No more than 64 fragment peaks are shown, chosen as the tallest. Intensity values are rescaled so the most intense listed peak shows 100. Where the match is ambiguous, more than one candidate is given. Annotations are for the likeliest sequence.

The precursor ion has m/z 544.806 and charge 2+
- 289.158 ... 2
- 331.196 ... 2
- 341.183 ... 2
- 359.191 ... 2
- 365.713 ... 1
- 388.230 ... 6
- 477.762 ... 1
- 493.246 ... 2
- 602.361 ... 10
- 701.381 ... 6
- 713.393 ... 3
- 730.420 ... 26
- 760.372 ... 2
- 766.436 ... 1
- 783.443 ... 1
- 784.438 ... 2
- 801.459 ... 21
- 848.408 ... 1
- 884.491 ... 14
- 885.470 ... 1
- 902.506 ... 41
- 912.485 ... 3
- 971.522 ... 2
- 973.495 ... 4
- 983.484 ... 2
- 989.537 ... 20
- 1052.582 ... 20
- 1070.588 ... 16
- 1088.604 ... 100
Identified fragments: 289.158 is y2 | 331.196 is a4 | 341.183 is b4-H2O | 359.191 is b4 | 365.713 is y5++ | 388.230 is y3 | 602.361 is y4 | 701.381 is b6 | 713.393 is y5-NH3 | 730.420 is y5 | 784.438 is y6-NH3 | 801.459 is y6 | 884.491 is y7-H2O | 885.470 is y7-NH3 | 902.506 is y7 | 971.522 is y8-H2O | 989.537 is y8 | 1088.604 is p
Top hit: VSTAQK[hydroxyisobutyryl]VNR (90%)
Modifications: hydroxyisobutyrylation on K6
Chemical formula: C45H81N15O16
Calculated monoisotopic mass: 1087.5986 Da
Explained intensity: 83%
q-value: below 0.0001
Protein: Monocarboxylate transporter 2 (Slc16a7, O70451)
Location: 226-234
Taxon: Mus musculus
Observed mass: 1087.597 Da
Order taken from the database: N8-R9

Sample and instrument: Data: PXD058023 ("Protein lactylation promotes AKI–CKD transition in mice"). Species sampled: Mus musculus. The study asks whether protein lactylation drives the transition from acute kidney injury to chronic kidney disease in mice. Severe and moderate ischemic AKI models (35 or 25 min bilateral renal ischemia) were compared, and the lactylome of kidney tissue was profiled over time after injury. The sample: material: kidney. Proteolysis: trypsin. Analysis was carried out on timsTOF Pro. Fragments with a clear isotope pattern were recalculated as singly charged ions.